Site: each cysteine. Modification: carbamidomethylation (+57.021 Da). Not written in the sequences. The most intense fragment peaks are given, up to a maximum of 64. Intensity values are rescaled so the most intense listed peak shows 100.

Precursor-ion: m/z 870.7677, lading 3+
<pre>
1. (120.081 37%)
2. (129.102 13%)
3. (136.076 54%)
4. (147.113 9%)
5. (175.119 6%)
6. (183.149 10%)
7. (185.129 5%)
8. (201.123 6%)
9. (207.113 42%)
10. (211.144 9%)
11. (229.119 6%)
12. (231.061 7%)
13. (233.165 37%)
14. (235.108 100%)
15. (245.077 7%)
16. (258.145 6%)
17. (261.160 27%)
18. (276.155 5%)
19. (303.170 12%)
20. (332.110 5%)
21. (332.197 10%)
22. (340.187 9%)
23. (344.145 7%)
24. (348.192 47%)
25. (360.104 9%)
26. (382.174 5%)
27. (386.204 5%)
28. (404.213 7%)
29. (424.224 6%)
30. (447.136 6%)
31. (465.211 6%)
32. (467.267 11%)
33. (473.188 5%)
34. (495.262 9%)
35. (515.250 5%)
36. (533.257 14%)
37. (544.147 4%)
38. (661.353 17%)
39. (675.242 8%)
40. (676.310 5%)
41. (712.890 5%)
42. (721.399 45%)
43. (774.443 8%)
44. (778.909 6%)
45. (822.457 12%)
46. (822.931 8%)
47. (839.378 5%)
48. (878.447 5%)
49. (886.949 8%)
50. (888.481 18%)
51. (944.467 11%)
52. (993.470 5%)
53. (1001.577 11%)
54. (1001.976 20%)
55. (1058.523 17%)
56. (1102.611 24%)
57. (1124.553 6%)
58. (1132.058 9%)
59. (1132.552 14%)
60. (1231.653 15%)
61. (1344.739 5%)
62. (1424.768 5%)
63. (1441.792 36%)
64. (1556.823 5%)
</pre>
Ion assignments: y_1 +K 147.113; y_2 +E 276.155; y_3 +Q 404.213; y_4 +E 533.257; y_5 +K 661.353; y_6 +L 774.443; y_7 +N 888.481; y_9 +TL 1102.611; y_10 +E 1231.653; y_11 +L 1344.739; y_12 +P 1441.792; y_12^2 721.399; y_13 +D 1556.823; y_13^2 778.909; y_15^2 +ES 886.949; y_16^2 +D 944.467; y_17^2 +D 1001.976; y_18^2 +L 1058.523; y_19^2 +F 1132.058; b_2 +YA 235.108; b_3 +L 348.192; b_4 +F 495.262; y_1-18 129.102; y_2-18 258.145; y_3-18 386.204; y_4-18 515.250; y_12-17 1424.768; y_12-17^2 712.890; y_15-17^2 878.447; y_17-17^2 993.470; a_2 207.113; a_4 467.267; internal-PL-28 183.149; internal-AL 185.129; internal-LD-28 201.123; internal-PL 211.144; internal-LD 229.119; internal-DD 231.061; internal-LF-28 233.165; internal-DE 245.077; internal-LF 261.160; internal-DES 332.110; internal-ALF 332.197; internal-PLE 340.187; internal-LDD 344.145; internal-DDE 360.104; internal-DDES 447.136; internal-LDDE 473.188; imm F 120.081; imm Y 136.076; y_19^2 13C 1132.552
Call: YALFLDDESDPLETLNLKEQEK (99%)
PTMs: none
Chemical formula: C116H180N26O42
Monoisotopic mass: 2609.2748 Da
Share of listed intensity explained: 90%
Bonds covered: 18 of 21
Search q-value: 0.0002
Protein: Hyaluronan/mRNA-binding protein domain-containing protein (GEV33_000402, A0A8J6LKI1)
Organism: Tenebrio molitor
Observed mass: 2609.281 Da
Order not shown by the fragments: Y1-A2, E8-S9, T14-L15

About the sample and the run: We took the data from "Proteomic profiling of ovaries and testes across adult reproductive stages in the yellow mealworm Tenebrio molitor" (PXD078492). Organism of origin: Tenebrio molitor. Sample details: material: ovary; time: 1 days post-eclosion. Enzyme used for proteolysis: trypsin. Fragmentation was carried out by HCD, with Q Exactive HF as the instrument.